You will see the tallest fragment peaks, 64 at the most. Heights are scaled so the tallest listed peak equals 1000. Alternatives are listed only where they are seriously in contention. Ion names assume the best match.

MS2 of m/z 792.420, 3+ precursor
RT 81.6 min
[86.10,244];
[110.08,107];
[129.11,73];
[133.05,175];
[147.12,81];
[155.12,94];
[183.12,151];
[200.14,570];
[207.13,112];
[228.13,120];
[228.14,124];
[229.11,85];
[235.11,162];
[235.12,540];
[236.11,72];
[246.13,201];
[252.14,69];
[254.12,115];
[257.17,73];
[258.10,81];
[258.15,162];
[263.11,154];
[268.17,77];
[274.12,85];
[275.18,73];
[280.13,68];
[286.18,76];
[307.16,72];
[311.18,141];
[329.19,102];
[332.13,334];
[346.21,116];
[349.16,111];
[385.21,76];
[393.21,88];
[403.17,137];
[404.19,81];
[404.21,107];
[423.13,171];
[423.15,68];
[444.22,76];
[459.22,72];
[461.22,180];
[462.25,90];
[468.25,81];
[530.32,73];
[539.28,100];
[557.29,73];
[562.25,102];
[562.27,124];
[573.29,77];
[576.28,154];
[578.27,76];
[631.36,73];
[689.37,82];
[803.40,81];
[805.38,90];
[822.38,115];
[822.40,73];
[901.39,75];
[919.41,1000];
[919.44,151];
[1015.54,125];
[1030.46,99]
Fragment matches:
147.12: y1+
275.18: y2+
346.21: y3+
530.32: y5+
631.36: y6+
1015.54: y10+
228.13: b2+
329.19: b3+
805.38: b7+
573.29: b10++
258.15: y2-NH3+
311.18: b3-H2O+
200.14: a2+
349.16: internal PHN
557.29: internal PSSLTA
576.28: internal PHNLN
689.37: internal PHNLNL
Call: NITQPHNLNLNTPSSLTALAQK (0.90)
Elemental formula: C102H171N31O34
Monoisotopic mass: 2374.2605 Da
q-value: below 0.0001
Neutral mass: 2374.238 Da

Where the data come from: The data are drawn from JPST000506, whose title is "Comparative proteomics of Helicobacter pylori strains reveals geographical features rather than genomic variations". Experimental condition: organism: Helicobacter pylori. Proteins were digested with trypsin.